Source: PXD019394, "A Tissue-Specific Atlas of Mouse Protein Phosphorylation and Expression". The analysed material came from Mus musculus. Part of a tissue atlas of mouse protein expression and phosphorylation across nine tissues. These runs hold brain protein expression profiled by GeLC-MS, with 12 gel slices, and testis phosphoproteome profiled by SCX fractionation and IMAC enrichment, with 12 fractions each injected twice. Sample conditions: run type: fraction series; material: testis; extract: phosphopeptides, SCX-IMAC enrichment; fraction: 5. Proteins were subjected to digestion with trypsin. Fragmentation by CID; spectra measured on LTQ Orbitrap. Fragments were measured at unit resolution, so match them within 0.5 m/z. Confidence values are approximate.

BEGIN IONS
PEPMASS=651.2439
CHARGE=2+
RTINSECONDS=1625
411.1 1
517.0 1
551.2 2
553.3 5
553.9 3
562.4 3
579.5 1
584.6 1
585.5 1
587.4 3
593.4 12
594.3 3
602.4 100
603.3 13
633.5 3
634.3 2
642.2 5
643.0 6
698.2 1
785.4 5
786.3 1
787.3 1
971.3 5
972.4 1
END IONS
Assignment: MAFS(ph)T(ph)SEGRR
Est. probability: 0.35
Runners-up: MAFS(ph)TS(ph)EGRR (confidence 0.15); another sequence or form (confidence 0.50)
The peaks do not settle the modification site.
Ions assigned (first sequence): b5 (698.2); b8 (971.3); y5-NH3 (587.4); precursor-H3PO4 2+ (602.4); precursor-H2O 2+ (642.2); b8 13C (972.4)